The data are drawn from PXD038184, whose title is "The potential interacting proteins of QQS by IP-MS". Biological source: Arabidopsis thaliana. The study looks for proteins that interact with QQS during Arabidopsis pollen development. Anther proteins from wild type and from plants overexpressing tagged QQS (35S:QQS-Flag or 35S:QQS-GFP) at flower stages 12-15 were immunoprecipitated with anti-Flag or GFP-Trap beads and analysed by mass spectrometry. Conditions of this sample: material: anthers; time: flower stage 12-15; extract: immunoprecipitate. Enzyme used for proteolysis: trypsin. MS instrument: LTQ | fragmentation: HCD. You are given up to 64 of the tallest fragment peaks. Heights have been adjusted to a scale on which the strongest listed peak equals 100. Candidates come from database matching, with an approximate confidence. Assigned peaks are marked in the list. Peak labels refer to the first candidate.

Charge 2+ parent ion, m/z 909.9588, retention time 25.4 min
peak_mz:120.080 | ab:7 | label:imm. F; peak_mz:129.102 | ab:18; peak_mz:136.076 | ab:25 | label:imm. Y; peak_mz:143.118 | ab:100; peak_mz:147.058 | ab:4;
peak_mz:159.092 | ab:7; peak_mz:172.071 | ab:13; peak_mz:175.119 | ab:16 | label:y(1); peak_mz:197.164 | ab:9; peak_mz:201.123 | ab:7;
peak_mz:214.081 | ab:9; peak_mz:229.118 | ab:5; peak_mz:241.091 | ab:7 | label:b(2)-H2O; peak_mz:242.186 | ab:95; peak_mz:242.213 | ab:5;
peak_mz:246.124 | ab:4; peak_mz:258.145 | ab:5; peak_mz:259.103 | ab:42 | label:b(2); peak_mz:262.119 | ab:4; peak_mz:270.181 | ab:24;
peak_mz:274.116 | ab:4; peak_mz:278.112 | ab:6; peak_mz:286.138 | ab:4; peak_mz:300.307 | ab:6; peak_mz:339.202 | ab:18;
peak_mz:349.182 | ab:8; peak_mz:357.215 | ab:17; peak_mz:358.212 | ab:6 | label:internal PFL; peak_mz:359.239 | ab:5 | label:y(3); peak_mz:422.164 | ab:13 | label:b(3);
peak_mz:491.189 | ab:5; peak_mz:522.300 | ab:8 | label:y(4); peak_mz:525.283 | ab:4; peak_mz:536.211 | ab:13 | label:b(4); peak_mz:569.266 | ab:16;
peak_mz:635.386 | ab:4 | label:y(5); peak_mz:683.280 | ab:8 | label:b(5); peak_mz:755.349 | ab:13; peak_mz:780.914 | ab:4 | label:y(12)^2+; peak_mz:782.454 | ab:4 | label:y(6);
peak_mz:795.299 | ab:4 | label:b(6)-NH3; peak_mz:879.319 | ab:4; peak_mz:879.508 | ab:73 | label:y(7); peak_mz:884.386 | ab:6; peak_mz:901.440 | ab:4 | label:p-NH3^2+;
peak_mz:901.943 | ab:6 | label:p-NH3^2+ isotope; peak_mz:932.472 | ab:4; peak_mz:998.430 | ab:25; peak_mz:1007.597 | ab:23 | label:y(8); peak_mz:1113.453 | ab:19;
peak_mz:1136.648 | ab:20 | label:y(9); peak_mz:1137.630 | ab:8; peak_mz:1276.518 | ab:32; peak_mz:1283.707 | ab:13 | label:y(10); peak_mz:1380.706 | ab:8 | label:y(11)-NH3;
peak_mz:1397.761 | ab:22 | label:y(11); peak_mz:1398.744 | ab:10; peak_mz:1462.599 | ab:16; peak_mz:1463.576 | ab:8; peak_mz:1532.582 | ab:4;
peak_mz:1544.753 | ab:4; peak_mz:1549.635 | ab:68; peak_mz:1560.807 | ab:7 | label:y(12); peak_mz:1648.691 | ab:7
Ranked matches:
* [Carbamidomethyl]-SNYNFEKPFLYLAR, 70%